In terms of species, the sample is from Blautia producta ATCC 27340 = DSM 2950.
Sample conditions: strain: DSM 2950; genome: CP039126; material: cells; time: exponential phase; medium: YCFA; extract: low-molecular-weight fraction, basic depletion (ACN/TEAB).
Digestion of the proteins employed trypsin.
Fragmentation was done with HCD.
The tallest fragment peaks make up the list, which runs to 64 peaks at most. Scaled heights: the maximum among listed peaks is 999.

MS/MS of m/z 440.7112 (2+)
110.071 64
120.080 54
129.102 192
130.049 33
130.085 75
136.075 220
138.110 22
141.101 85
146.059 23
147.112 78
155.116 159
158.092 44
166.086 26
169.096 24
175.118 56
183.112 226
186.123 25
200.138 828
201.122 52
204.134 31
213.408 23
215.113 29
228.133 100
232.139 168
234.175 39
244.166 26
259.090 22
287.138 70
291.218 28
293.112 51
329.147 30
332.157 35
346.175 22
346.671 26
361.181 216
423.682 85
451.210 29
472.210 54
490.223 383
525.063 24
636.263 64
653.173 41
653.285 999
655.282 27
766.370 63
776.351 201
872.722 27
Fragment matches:
  175.118 y1 +R
  232.139 y2 +G
  361.181 y3 +E
  490.223 y4 +E
  653.285 y5 +Y
  766.370 y6 +L
  228.133 b2 +NL
  158.092 y1-NH3
  215.113 y2-NH3
  472.210 y4-H2O
  636.263 y5-NH3
  200.138 a2
  259.090 int(EE)
  293.112 int(YE)
  136.075 imm. Y
Peptide: NLYEEGR (99%)
Mods: none
Formula: C37H57N11O14
Monoisotopic mass: 879.4086 Da
Precursor mass error: -0.9 ppm
Bonds covered: 6 of 6
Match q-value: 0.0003
Measured neutral mass: 879.408 Da
Order not fixed by the main ion series: none